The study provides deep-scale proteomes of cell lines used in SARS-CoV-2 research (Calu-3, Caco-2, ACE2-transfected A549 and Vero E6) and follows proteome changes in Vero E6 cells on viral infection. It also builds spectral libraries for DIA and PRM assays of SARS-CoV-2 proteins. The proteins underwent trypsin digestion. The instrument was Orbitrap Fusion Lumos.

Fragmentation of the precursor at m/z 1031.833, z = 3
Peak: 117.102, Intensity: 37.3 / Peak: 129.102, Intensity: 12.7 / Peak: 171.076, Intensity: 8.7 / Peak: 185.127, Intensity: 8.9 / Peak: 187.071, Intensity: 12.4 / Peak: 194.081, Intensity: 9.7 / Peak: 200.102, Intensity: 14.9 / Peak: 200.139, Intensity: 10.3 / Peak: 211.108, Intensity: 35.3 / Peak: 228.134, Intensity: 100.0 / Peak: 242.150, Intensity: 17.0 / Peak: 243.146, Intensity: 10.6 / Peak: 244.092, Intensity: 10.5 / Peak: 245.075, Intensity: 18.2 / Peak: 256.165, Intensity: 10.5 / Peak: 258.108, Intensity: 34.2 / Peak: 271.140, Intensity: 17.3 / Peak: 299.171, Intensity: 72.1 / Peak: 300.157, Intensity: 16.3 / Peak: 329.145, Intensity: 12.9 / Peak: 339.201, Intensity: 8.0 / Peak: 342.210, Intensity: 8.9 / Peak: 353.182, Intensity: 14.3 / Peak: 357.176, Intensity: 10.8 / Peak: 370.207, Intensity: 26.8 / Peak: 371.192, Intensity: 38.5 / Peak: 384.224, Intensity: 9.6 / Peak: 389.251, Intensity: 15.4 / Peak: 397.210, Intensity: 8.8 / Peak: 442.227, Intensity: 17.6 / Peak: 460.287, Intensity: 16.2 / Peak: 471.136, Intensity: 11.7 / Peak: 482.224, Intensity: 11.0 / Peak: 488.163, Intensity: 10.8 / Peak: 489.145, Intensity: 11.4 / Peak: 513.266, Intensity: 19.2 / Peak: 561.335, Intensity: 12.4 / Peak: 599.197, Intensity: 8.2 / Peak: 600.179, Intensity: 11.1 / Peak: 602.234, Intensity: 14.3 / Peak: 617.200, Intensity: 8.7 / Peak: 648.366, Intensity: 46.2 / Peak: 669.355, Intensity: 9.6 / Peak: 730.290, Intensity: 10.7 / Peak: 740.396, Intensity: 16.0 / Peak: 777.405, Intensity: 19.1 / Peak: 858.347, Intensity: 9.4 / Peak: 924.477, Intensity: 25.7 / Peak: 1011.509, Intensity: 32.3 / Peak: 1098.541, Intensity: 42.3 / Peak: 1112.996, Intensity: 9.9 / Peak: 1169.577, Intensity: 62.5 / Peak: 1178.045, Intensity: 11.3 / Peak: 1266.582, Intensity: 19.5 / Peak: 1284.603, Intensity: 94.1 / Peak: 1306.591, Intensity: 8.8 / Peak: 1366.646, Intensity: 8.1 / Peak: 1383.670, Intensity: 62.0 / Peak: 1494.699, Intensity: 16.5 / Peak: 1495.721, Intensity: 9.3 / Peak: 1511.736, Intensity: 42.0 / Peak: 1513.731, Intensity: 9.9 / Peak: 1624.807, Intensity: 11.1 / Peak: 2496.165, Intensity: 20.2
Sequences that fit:
- VQAALDAALQDEDEIQVDASSFESTANKK (near certain)
Modifications: none
Matched intensity: 81%
Bonds covered: 19 of 28
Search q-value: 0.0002
Stretches of unproven order: V1-Q2, L5-D6, L9-E14, N27-K29
Explained peaks:
Peak: 117.102, Intensity: 37.3 [unassigned] / Peak: 129.102, Intensity: 12.7 [y1-H2O] / Peak: 171.076, Intensity: 8.7 [unassigned] / Peak: 185.127, Intensity: 8.9 [int(AL)] / Peak: 187.071, Intensity: 12.4 [int(DA)] / Peak: 194.081, Intensity: 9.7 [unassigned] / Peak: 200.102, Intensity: 14.9 [int(QA)] / Peak: 200.139, Intensity: 10.3 [a2] / Peak: 211.108, Intensity: 35.3 [b2-NH3] / Peak: 228.134, Intensity: 100.0 [b2] / Peak: 242.150, Intensity: 17.0 [int(LQ)] / Peak: 243.146, Intensity: 10.6 [int(NK)] / Peak: 244.092, Intensity: 10.5 [int(QD)] / Peak: 245.075, Intensity: 18.2 [int(DE)] / Peak: 256.165, Intensity: 10.5 [int(AAL)] / Peak: 258.108, Intensity: 34.2 [int(DAA)] / Peak: 271.140, Intensity: 17.3 [int(QAA)] / Peak: 299.171, Intensity: 72.1 [b3] / Peak: 300.157, Intensity: 16.3 [int(ALD)] / Peak: 329.145, Intensity: 12.9 [unassigned] / Peak: 339.201, Intensity: 8.0 [unassigned] / Peak: 342.210, Intensity: 8.9 [a4] / Peak: 353.182, Intensity: 14.3 [b4-NH3] / Peak: 357.176, Intensity: 10.8 [int(LQD)] / Peak: 370.207, Intensity: 26.8 [b4] / Peak: 371.192, Intensity: 38.5 [int(EIQ)] / Peak: 384.224, Intensity: 9.6 [int(QAAL)] / Peak: 389.251, Intensity: 15.4 [y3] / Peak: 397.210, Intensity: 8.8 [unassigned] / Peak: 442.227, Intensity: 17.6 [unassigned] / Peak: 460.287, Intensity: 16.2 [y4] / Peak: 471.136, Intensity: 11.7 [unassigned] / Peak: 482.224, Intensity: 11.0 [unassigned] / Peak: 488.163, Intensity: 10.8 [int(QDED)] / Peak: 489.145, Intensity: 11.4 [int(DEDE)] / Peak: 513.266, Intensity: 19.2 [unassigned] / Peak: 561.335, Intensity: 12.4 [y5] / Peak: 599.197, Intensity: 8.2 [unassigned] / Peak: 600.179, Intensity: 11.1 [unassigned] / Peak: 602.234, Intensity: 14.3 [unassigned] / Peak: 617.200, Intensity: 8.7 [unassigned] / Peak: 648.366, Intensity: 46.2 [y6] / Peak: 669.355, Intensity: 9.6 [b7] / Peak: 730.290, Intensity: 10.7 [unassigned] / Peak: 740.396, Intensity: 16.0 [b8] / Peak: 777.405, Intensity: 19.1 [y7] / Peak: 858.347, Intensity: 9.4 [unassigned] / Peak: 924.477, Intensity: 25.7 [y8] / Peak: 1011.509, Intensity: 32.3 [y9] / Peak: 1098.541, Intensity: 42.3 [y10] / Peak: 1112.996, Intensity: 9.9 [unassigned] / Peak: 1169.577, Intensity: 62.5 [y11] / Peak: 1178.045, Intensity: 11.3 [unassigned] / Peak: 1266.582, Intensity: 19.5 [y12-H2O] / Peak: 1284.603, Intensity: 94.1 [y12] / Peak: 1306.591, Intensity: 8.8 [unassigned] / Peak: 1366.646, Intensity: 8.1 [y13-NH3] / Peak: 1383.670, Intensity: 62.0 [y13] / Peak: 1494.699, Intensity: 16.5 [y14-NH3] / Peak: 1495.721, Intensity: 9.3 [unassigned] / Peak: 1511.736, Intensity: 42.0 [y14] / Peak: 1513.731, Intensity: 9.9 [unassigned] / Peak: 1624.807, Intensity: 11.1 [y15] / Peak: 2496.165, Intensity: 20.2 [y23]